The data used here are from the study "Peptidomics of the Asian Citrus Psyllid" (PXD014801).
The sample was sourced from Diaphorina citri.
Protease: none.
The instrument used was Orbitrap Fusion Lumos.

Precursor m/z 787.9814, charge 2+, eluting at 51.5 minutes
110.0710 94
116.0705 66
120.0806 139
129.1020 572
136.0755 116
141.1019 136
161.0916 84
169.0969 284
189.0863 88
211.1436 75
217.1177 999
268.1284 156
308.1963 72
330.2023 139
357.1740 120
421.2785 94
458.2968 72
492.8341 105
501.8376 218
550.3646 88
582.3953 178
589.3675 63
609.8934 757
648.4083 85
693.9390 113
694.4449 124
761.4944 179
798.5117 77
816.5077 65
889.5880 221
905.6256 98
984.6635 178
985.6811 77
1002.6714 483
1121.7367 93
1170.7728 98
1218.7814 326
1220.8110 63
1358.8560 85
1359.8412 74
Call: TSPAPPLIGGLIKLPT 90%
PTMs: none | Elemental formula: C74H127N17O20 | Monoisotopic mass: 1573.9443 Da | Precursor error: +2.5 ppm | Cleavages seen: 7 of 15 | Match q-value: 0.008 | Source protein: Telomerase-binding protein EST1A (LOC103517226, A0A3Q0JDX9)
Annotated peaks:
PA-CO internal	141.1019
a2	161.0916
PA internal	169.0969
b2	189.0863
PL internal	211.1436
y2	217.1177
b3-H2O	268.1284
PPL internal	308.1963
y3	330.2023
b4	357.1740
PPLI internal	421.2785
y4	458.2968
PAPPLI internal	589.3675
y12++	609.8934
y14++	693.9390
y14++ isotope	694.4449
y8	798.5117
y11	1121.7367
y12	1218.7814
b14	1358.8560